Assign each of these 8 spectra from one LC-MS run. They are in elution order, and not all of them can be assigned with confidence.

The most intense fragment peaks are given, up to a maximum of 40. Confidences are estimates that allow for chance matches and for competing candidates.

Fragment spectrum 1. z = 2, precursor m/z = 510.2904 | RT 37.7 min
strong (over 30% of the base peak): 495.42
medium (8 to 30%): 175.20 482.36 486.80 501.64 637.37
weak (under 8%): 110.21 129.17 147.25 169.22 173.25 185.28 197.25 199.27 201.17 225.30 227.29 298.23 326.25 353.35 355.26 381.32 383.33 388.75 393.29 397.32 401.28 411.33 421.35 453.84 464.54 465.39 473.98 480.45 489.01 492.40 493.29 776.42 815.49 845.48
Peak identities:
175.20,y1+ +R
637.37,y5+
397.32,y6++ +R
453.84,y7++ +I
227.29,b2+ +[Delta:H(2)C(2)]-SI
383.33,b3+ +R
480.45,b4+ +P
845.48,b7+ +LHD
776.42,y6-NH3+
199.27,a2+
355.26,a3+
501.64,p-H2O++
110.21,imm H
Call: [Delta:H(2)C(2)]-SIRPLHDR
Assignment confidence: very likely, 85%
Could also be: something unlisted [long shot, 15%]
Cleavages seen: 5 of 7

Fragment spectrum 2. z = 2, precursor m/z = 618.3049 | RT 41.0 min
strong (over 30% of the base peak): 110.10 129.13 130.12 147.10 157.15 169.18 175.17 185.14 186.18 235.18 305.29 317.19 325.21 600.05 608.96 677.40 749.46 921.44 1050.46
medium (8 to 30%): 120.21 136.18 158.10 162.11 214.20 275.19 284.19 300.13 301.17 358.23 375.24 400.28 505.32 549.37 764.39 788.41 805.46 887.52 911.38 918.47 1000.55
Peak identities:
147.10,y1+ +K
305.29,y3+ +GT
505.32,y5+ +SI
677.40,y7+ +GD
805.46,y8+ +Q
918.47,y9+ +L
317.19,b3+ +QGM
129.13,y1-H2O+
400.28,y4-H2O+
788.41,y8-NH3+
169.18,b2-NH3+
300.13,b3-NH3+
608.96,p-H2O++
Call: QGMLQGDSIGTK via the M+1 peak
Assignment confidence: very likely, 90%
Cleavages seen: 6 of 11

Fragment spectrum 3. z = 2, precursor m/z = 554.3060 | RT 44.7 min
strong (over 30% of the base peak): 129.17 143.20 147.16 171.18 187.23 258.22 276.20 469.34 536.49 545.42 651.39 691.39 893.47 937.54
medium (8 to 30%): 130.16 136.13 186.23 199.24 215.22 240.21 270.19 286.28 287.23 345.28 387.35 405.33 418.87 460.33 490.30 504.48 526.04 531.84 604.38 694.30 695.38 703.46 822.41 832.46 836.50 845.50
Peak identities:
147.16,y1+ +K
276.20,y2+ +E
405.33,y3+ +E
651.39,y5+ +FV
836.50,y6+ +K[Carbamidomethyl]
418.87,y6++
937.54,y7+ +T
469.34,y7++
526.04,y8++ +I
171.18,b2+ +GI
604.38,b5+ +TK[Carbamidomethyl]F
703.46,b6+ +V
832.46,b7+ +E
129.17,y1-H2O+
258.22,y2-H2O+
460.33,y7-H2O++
143.20,a2+
545.42,p-H2O++
Call: GITK[Carbamidomethyl]FVEEK
Assignment confidence: very likely, 90%
Cleavages seen: 8 of 8

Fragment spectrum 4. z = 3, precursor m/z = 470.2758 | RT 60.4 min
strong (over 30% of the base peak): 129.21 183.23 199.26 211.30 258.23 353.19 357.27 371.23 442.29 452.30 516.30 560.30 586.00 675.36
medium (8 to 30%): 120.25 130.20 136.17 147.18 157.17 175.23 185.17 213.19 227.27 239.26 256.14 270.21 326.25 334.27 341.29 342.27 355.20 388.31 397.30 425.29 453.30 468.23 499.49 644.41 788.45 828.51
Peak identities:
147.18,y1+ +K
516.30,y5+
644.41,y6+ +K
828.51,y8+ +AI
586.00,y12++
239.26,b2+ +[Delta:H(2)C(2)]-IV
468.23,b5+ +GDG
129.21,y1-H2O+
211.30,a2+
Call: [Delta:H(2)C(2)]-IVGDGIAIKPTGNK
Assignment confidence: very likely, 85%
Could also be: something unlisted [long shot, 15%]
Cleavages seen: 6 of 13

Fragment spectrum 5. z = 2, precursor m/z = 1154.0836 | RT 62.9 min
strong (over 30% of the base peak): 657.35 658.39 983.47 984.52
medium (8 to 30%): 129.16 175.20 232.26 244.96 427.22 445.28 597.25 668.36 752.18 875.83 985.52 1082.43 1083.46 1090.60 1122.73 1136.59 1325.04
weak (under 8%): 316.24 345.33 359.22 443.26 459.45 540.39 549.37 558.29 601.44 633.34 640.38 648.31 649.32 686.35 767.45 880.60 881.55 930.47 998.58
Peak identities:
175.20,y1+ +R
232.26,y2+ +G
345.33,y3+ +L
459.45,y4+ +N
657.35,y6+ +PT
983.47,y9+ +PND
1082.43,y10+ +V
875.83,y17++
316.24,b3+ +SLD
445.28,b4+ +E
558.29,b5+ +L
686.35,b6+ +K
1325.04,b13+
640.38,y6-NH3+
427.22,b4-H2O+
540.39,b5-H2O+
668.36,b6-H2O+
1136.59,b11-H2O+ or y11-NH3+
658.39,y6+ isotope
984.52,y9+ isotope
Call: SLDELKD[Dehydrated]GSQVAVPNDPTNLGR
Assignment confidence: toss-up, 60%
Could also be: SLDELKDGS[Dehydrated]QVAVPNDPTNLGR [long shot, 20%]; something unlisted [long shot, 20%]
Same sequence; the site is what is uncertain.

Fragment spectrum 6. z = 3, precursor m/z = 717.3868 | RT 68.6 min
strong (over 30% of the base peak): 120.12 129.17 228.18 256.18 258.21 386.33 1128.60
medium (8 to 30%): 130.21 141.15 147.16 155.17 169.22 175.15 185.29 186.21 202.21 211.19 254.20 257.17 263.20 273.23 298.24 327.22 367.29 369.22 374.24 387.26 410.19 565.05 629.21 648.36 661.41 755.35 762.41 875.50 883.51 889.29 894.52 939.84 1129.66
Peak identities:
147.16,y1+ +K
374.24,y3+ +VQ
661.41,y6+ +GDD
762.41,y7+ +T
875.50,y8+ +I
1128.60,y11+ +PGV
565.05,y11++
939.84,y17++
273.23,b2+ +SK[Carbamidomethyl]
386.33,b3+ +I
648.36,b5+ +FD
894.52,b7+ +FV
889.29,b16++
129.17,y1-H2O+
256.18,b2-NH3+
369.22,b3-NH3+
258.21,y2-NH3+ or b4-H2O++
120.12,imm F
1129.66,y11+ isotope
Call: SK[Carbamidomethyl]IFDFVKPGVITGDDVQK
Assignment confidence: likely, 70%
Could also be: something unlisted [long shot, 30%]

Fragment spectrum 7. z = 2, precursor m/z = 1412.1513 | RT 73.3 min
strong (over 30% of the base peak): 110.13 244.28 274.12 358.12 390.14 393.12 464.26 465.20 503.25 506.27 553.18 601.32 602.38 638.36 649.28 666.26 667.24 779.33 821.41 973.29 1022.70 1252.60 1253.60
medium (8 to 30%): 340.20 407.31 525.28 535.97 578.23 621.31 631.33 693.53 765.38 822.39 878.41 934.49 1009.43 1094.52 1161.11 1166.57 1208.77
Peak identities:
244.28,y2+ +PK
407.31,y3+ +Y
464.26,y4+ +G
601.32,y5+ +H
821.41,y7+ +GY
934.49,y8+ +L
1094.52,y9+ +C[Carbamidomethyl]
1252.60,y11+ +SA
973.29,y17++
1022.70,y18++ +V
274.12,b2+ +IC[Carbamidomethyl]
503.25,b4+ +ND
666.26,b5+ +Y
779.33,b6+ +I
878.41,b7+ +V
1208.77,b21++
649.28,b5-NH3+
110.13,imm H
602.38,y5+ isotope
667.24,b5+ isotope
1253.60,y11+ isotope
Call: IC[Carbamidomethyl]NDYIVNEQHAISAC[Carbamidomethyl]LGYHGYPK via the M+1 peak
Assignment confidence: toss-up, 55%
Could also be: IC[Carbamidomethyl]NDYIVNEQ[Deamidated]HAISAC[Carbamidomethyl]LGYHGYPK [long shot, 20%]; IC[Carbamidomethyl]NDYIVN[Deamidated]EQHAISAC[Carbamidomethyl]LGYHGYPK [long shot, 10%]; something unlisted [long shot, 15%]

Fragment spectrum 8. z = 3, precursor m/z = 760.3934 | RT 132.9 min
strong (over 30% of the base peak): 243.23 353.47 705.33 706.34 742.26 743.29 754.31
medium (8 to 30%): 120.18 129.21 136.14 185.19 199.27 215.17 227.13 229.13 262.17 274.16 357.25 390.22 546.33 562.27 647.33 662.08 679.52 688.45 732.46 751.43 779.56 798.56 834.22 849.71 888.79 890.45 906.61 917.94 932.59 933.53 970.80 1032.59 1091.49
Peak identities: -
Call: unassigned

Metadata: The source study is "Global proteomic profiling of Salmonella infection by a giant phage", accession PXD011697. Biological source: Salmonella phage SPN3US. Sample conditions: material: cells; medium: M9CA medium with glucose. Enzyme: trypsin. Measured on Orbitrap Fusion Lumos. Low-resolution MS/MS; allow 0.5 m/z on fragment masses.